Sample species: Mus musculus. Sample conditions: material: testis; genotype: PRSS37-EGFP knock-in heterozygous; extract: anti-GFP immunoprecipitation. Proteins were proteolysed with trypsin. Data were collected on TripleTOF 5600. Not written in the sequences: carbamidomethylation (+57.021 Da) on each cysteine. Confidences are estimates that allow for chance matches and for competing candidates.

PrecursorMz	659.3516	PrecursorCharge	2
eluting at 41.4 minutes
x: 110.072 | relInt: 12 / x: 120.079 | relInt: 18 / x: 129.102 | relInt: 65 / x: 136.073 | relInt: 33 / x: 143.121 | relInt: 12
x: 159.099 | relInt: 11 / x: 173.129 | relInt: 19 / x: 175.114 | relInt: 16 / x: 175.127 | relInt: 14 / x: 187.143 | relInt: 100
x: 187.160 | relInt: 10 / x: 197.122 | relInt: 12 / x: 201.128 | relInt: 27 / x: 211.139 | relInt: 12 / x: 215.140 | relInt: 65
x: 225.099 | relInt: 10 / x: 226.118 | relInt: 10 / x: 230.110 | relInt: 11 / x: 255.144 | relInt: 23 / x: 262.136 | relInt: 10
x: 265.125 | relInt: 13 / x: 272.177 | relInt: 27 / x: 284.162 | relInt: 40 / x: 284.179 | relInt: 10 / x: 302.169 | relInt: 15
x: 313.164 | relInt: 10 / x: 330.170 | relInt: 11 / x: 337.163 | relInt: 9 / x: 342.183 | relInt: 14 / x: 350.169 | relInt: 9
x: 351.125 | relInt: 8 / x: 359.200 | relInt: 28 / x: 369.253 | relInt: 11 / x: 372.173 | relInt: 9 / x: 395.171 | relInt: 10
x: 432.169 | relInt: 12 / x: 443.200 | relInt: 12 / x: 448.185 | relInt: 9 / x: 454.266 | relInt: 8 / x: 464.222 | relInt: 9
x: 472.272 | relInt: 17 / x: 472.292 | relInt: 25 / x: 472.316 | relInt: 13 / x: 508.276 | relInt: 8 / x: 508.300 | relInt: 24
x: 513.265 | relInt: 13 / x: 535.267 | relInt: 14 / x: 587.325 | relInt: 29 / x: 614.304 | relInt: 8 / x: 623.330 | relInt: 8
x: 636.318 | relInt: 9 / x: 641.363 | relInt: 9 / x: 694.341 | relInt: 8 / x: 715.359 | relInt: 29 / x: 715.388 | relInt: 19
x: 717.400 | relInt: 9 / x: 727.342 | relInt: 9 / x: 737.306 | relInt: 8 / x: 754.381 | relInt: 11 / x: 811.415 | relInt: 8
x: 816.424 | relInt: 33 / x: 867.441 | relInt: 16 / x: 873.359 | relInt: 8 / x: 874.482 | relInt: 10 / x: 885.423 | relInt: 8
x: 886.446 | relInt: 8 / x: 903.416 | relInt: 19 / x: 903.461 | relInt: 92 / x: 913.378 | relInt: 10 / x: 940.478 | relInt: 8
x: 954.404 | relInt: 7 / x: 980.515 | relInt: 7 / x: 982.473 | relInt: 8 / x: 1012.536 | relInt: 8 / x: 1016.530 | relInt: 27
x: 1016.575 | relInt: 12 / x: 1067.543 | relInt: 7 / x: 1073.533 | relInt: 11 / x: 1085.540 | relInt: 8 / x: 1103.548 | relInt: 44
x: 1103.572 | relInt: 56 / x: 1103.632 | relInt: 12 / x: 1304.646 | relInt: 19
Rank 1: TLSISTQDLSPR (99%)
PTMs: none; Elemental formula: C55H96N16O21; Monoisotopic mass: 1316.6936 Da; Error: -3.8 ppm; Explained intensity: 41%; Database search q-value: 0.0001; Protein's organism: Mus musculus; Measured neutral mass: 1316.689 Da
Fragment ions:
272.177,y2
359.200,y3
472.292,y4
587.325,y5
715.359,y6
816.424,y7
903.461,y8
1016.530,y9
1103.572,y10
215.140,b2
302.169,b3
255.144,y2-NH3
342.183,y3-NH3
1085.540,y10-H2O
284.162,b3-H2O
187.143,a2